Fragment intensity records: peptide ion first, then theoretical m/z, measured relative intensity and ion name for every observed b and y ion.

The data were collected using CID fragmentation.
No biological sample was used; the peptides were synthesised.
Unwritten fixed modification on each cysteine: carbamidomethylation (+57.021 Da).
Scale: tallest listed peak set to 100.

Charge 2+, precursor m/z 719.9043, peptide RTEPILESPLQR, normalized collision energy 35
#1 (258.156 9) (b(2))
#2 (303.178 6) (y(2))
#3 (365.198 1) (y(6)(2+))
#4 (387.199 41) (b(3))
#5 (416.262 4) (y(3))
#6 (420.235 2) (b(7)(2+))
#7 (478.282 2) (y(8)(2+))
#8 (484.251 2) (b(4))
#9 (512.277 3) (b(9)(2+))
#10 (513.314 14) (y(4))
#11 (526.809 3) (y(9)(2+))
#12 (591.330 4) (y(10)(2+))
#13 (597.336 14) (b(5))
#14 (600.346 96) (y(5))
#15 (729.389 9) (y(6))
#16 (839.462 72) (b(7))
#17 (842.473 12) (y(7))
#18 (926.494 33) (b(8))
#19 (955.557 4) (y(8))
#20 (1023.547 4) (b(9))
#21 (1052.610 100) (y(9))
#22 (1136.631 19) (b(10))
#23 (1181.652 10) (y(10))
#24 (1264.690 29) (b(11))
#25 (1282.700 23) (y(11))

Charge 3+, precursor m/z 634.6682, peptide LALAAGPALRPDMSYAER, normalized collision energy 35
#1 (185.128 2) (b(2))
#2 (298.213 5) (b(3))
#3 (304.162 1) (y(2))
#4 (313.151 1) (y(5)(2+))
#5 (369.250 6) (b(4))
#6 (436.184 1) (y(7)(2+))
#7 (440.287 10) (b(5))
#8 (467.795 3) (b(10)(2+))
#9 (484.711 1) (y(8)(2+))
#10 (497.308 7) (b(6))
#11 (538.262 1) (y(4))
#12 (562.761 4) (y(9)(2+))
#13 (573.835 40) (b(12)(2+))
#14 (594.361 1) (b(7))
#15 (619.303 1) (y(10)(2+))
#16 (625.294 1) (y(5))
#17 (639.355 1) (b(13)(2+))
#18 (654.822 1) (y(11)(2+))
#19 (665.398 1) (b(8))
#20 (682.871 1) (b(14)(2+))
#21 (703.348 42) (y(12)(2+))
#22 (731.859 100) (y(13)(2+))
#23 (756.334 1) (y(6))
#24 (767.378 84) (y(14)(2+))
#25 (778.482 1) (b(9))
#26 (799.922 1) (b(16)(2+))
#27 (859.438 49) (y(16)(2+))
#28 (864.443 1) (b(17)(2+))
#29 (934.583 1) (b(10))
#30 (968.414 3) (y(8))
#31 (1277.703 1) (b(13))

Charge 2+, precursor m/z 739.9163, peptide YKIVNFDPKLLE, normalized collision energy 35
#1 (261.145 3) (y(2))
#2 (292.166 9) (b(2))
#3 (374.229 2) (y(3))
#4 (383.218 3) (b(6)(2+))
#5 (405.250 10) (b(3))
#6 (431.239 1) (y(7)(2+))
#7 (440.732 1) (b(7)(2+))
#8 (488.261 1) (y(8)(2+))
#9 (489.258 1) (b(8)(2+))
#10 (502.324 2) (y(4))
#11 (504.318 13) (b(4))
#12 (537.795 1) (y(9)(2+))
#13 (553.306 1) (b(9)(2+))
#14 (594.337 1) (y(10)(2+))
#15 (599.376 100) (y(5))
#16 (609.848 15) (b(10)(2+))
#17 (618.361 3) (b(5))
#18 (658.385 3) (y(11)(2+))
#19 (666.390 45) (b(11)(2+))
#20 (714.403 10) (y(6))
#21 (765.429 9) (b(6))
#22 (861.472 6) (y(7))
#23 (880.456 91) (b(7))
#24 (975.515 16) (y(8))
#25 (977.509 1) (b(8))
#26 (1074.583 16) (y(9))
#27 (1105.604 7) (b(9))
#28 (1187.667 16) (y(10))
#29 (1218.688 5) (b(10))
#30 (1315.762 1) (y(11))
#31 (1331.772 1) (b(11))

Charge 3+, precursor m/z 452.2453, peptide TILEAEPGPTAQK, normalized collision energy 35
#1 (138.089 1) (y(2)(2+))
#2 (147.113 2) (y(1))
#3 (215.139 36) (b(2))
#4 (224.132 1) (y(4)(2+))
#5 (272.658 4) (y(5)(2+))
#6 (275.171 1) (y(2))
#7 (301.169 1) (y(6)(2+))
#8 (328.223 7) (b(3))
#9 (346.208 2) (y(3))
#10 (349.695 97) (y(7)(2+))
#11 (414.217 8) (y(8)(2+))
#12 (447.256 1) (y(4))
#13 (457.266 8) (b(4))
#14 (514.256 10) (y(10)(2+))
#15 (528.303 14) (b(5))
#16 (544.309 13) (y(5))
#17 (570.798 100) (y(11)(2+))
#18 (601.330 5) (y(6))
#19 (627.340 3) (y(12)(2+))
#20 (657.345 61) (b(6))
#21 (698.383 12) (y(7))
#22 (754.398 1) (b(7))
#23 (811.420 2) (b(8))
#24 (827.426 1) (y(8))
#25 (898.463 1) (y(9))
#26 (1080.557 1) (b(11))
#27 (1140.589 1) (y(11))

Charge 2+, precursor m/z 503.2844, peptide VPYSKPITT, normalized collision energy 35
#1 (197.128 4) (b(2))
#2 (221.113 2) (y(2))
#3 (280.176 1) (y(5)(2+))
#4 (288.163 1) (b(5)(2+))
#5 (334.197 1) (y(3))
#6 (336.689 1) (b(6)(2+))
#7 (360.192 2) (b(3))
#8 (393.231 1) (b(7)(2+))
#9 (405.224 4) (y(7)(2+))
#10 (431.250 2) (y(4))
#11 (443.755 7) (b(8)(2+))
#12 (447.224 1) (b(4))
#13 (453.750 100) (y(8)(2+))
#14 (559.345 2) (y(5))
#15 (575.319 1) (b(5))
#16 (646.377 9) (y(6))
#17 (672.372 1) (b(6))
#18 (785.456 4) (b(7))
#19 (809.440 17) (y(7))
#20 (886.503 3) (b(8))
#21 (906.493 3) (y(8))

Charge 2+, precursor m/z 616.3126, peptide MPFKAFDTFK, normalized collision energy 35
#1 (229.101 4) (b(2))
#2 (288.154 1) (b(5)(2+))
#3 (294.181 6) (y(2))
#4 (329.166 2) (y(5)(2+))
#5 (361.688 1) (b(6)(2+))
#6 (376.169 33) (b(3))
#7 (395.229 69) (y(3))
#8 (469.726 2) (b(8)(2+))
#9 (502.266 34) (y(8)(2+))
#10 (504.264 16) (b(4))
#11 (510.256 10) (y(4))
#12 (543.260 6) (b(9)(2+))
#13 (550.792 100) (y(9)(2+))
#14 (575.301 12) (b(5))
#15 (657.324 22) (y(5))
#16 (722.369 10) (b(6))
#17 (728.361 88) (y(6))
#18 (837.396 65) (b(7))
#19 (856.456 42) (y(7))
#20 (938.444 8) (b(8))
#21 (1003.525 39) (y(8))
#22 (1085.512 16) (b(9))
#23 (1100.578 25) (y(9))

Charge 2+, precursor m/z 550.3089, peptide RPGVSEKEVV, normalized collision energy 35
#1 (217.155 4) (y(2))
#2 (249.145 1) (b(5)(2+))
#3 (254.161 9) (b(2))
#4 (302.171 1) (y(5)(2+))
#5 (311.183 1) (b(3))
#6 (346.197 1) (y(3))
#7 (377.714 6) (b(7)(2+))
#8 (395.221 1) (y(7)(2+))
#9 (410.251 12) (b(4))
#10 (423.732 1) (y(8)(2+))
#11 (442.235 25) (b(8)(2+))
#12 (472.258 2) (y(9)(2+))
#13 (474.292 5) (y(4))
#14 (491.769 100) (b(9)(2+))
#15 (497.283 4) (b(5))
#16 (603.335 1) (y(5))
#17 (626.326 11) (b(6))
#18 (690.367 1) (y(6))
#19 (754.421 17) (b(7))
#20 (789.435 1) (y(7))
#21 (846.457 3) (y(8))
#22 (883.463 11) (b(8))
#23 (943.509 2) (y(9))
#24 (982.532 1) (b(9))

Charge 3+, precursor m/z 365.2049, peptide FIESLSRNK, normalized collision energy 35
#1 (131.081 1) (y(2)(2+))
#2 (147.113 1) (y(1))
#3 (209.132 1) (y(3)(2+))
#4 (252.648 1) (y(4)(2+))
#5 (261.156 32) (y(2))
#6 (261.160 32) (b(2))
#7 (309.190 2) (y(5)(2+))
#8 (390.202 3) (b(3))
#9 (473.769 100) (y(8)(2+))
#10 (474.251 100) (b(8)(2+))
#11 (477.234 1) (b(4))
#12 (504.289 5) (y(4))
#13 (590.318 1) (b(5))
#14 (617.373 2) (y(5))
#15 (704.405 1) (y(6))
#16 (833.448 1) (y(7))
#17 (833.452 1) (b(7))

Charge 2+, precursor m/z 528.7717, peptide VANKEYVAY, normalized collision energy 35
#1 (171.113 4) (b(2))
#2 (182.081 39) (y(1))
#3 (207.129 2) (b(4)(2+))
#4 (253.118 38) (y(2))
#5 (285.156 2) (b(3))
#6 (352.187 5) (y(3))
#7 (353.182 1) (b(6)(2+))
#8 (402.716 4) (b(7)(2+))
#9 (413.251 3) (b(4))
#10 (438.235 38) (b(8)(2+))
#11 (443.719 1) (y(7)(2+))
#12 (479.237 2) (y(8)(2+))
#13 (515.250 3) (y(4))
#14 (542.293 3) (b(5))
#15 (644.293 3) (y(5))
#16 (705.357 15) (b(6))
#17 (772.388 3) (y(6))
#18 (804.425 83) (b(7))
#19 (875.462 100) (b(8))
#20 (886.430 27) (y(7))
#21 (957.468 4) (y(8))

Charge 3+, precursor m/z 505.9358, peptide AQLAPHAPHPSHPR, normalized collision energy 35
#1 (175.119 2) (y(1))
#2 (200.103 14) (b(2))
#3 (272.172 3) (y(2))
#4 (297.161 4) (y(5)(2+))
#5 (309.672 32) (b(6)(2+))
#6 (313.187 9) (b(3))
#7 (345.190 2) (b(7)(2+))
#8 (384.224 6) (b(4))
#9 (409.231 2) (y(3))
#10 (414.217 14) (y(7)(2+))
#11 (449.736 11) (y(8)(2+))
#12 (462.246 14) (b(9)(2+))
#13 (481.277 3) (b(5))
#14 (518.265 5) (y(9)(2+))
#15 (554.288 2) (b(11)(2+))
#16 (566.792 51) (y(10)(2+))
#17 (593.315 12) (y(5))
#18 (602.310 38) (y(11)(2+))
#19 (618.336 31) (b(6))
#20 (622.818 1) (b(12)(2+))
#21 (658.852 100) (y(12)(2+))
#22 (671.344 2) (b(13)(2+))
#23 (689.373 3) (b(7))
#24 (730.374 1) (y(6))
#25 (786.426 2) (b(8))
#26 (827.427 2) (y(7))
#27 (898.464 5) (y(8))
#28 (923.485 2) (b(9))
#29 (1035.523 1) (y(9))
#30 (1107.569 1) (b(11))
#31 (1244.628 1) (b(12))

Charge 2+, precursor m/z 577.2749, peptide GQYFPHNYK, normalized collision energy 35
#1 (186.087 14) (b(2))
#2 (281.143 1) (y(4)(2+))
#3 (310.176 4) (y(2))
#4 (329.669 3) (y(5)(2+))
#5 (349.151 29) (b(3))
#6 (403.203 1) (y(6)(2+))
#7 (424.219 9) (y(3))
#8 (484.735 20) (y(7)(2+))
#9 (496.219 12) (b(4))
#10 (504.222 1) (b(8)(2+))
#11 (548.764 3) (y(8)(2+))
#12 (561.278 9) (y(4))
#13 (593.272 1) (b(5))
#14 (658.331 100) (y(5))
#15 (730.331 7) (b(6))
#16 (805.399 43) (y(6))
#17 (844.374 6) (b(7))
#18 (968.462 41) (y(7))
#19 (1007.437 5) (b(8))

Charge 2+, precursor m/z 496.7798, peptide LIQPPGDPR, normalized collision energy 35
#1 (175.119 2) (y(1))
#2 (227.175 15) (b(2))
#3 (271.140 12) (y(5)(2+))
#4 (272.172 87) (y(2))
#5 (319.666 2) (y(6)(2+))
#6 (355.234 56) (b(3))
#7 (383.696 41) (y(7)(2+))
#8 (387.199 1) (y(3))
#9 (440.238 2) (y(8)(2+))
#10 (444.220 2) (y(4))
#11 (452.287 1) (b(4))
#12 (541.273 5) (y(5))
#13 (549.340 1) (b(5))
#14 (606.361 1) (b(6))
#15 (638.326 100) (y(6))
#16 (721.388 66) (b(7))
#17 (766.384 12) (y(7))
#18 (818.441 1) (b(8))
#19 (879.468 1) (y(8))